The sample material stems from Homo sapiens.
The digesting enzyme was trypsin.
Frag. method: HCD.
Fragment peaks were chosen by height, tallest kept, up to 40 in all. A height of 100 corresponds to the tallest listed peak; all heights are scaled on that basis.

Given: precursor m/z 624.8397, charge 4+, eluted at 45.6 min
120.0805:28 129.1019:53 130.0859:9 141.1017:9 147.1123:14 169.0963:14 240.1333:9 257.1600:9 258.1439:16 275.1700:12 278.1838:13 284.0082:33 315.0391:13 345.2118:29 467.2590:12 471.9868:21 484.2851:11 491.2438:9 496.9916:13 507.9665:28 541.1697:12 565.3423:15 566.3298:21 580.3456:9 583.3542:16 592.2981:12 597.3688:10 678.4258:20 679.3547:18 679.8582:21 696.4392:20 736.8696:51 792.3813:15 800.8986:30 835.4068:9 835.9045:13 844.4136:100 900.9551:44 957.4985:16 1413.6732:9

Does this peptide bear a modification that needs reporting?
The answer is no.

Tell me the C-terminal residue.
Lysine, symbol K.

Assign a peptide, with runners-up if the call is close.
QKQVVILSQDSFYRVLTSEQK
How sure: high, 99%

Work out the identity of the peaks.
147.1123: y1+; 275.1700: y2+; 491.2438: y4+; 679.3547: y11++; 736.8696: y12++; 800.8986: y13++; 844.4136: y14++; 900.9551: y15++; 957.4985: y16++; 257.1600: b2+; 484.2851: b4+; 583.3542: b5+; 696.4392: b6+; 129.1019: y1-H2O+; 130.0859: y1-NH3+; 258.1439: y2-NH3+; 792.3813: y13-NH3++; 835.4068: y14-H2O++; 835.9045: y14-NH3++; 240.1333: b2-NH3+; 120.0805: b2-H2O++; 467.2590: b4-NH3+; 565.3423: b5-H2O+; 566.3298: b5-NH3+; 678.4258: b6-H2O+; 679.8582: y11++ isotope

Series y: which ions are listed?
y1, y2, y4, y11, y12, y13, y14, y15 and y16.

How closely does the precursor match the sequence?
-3.5 ppm, based on a calculated m/z of 624.8419.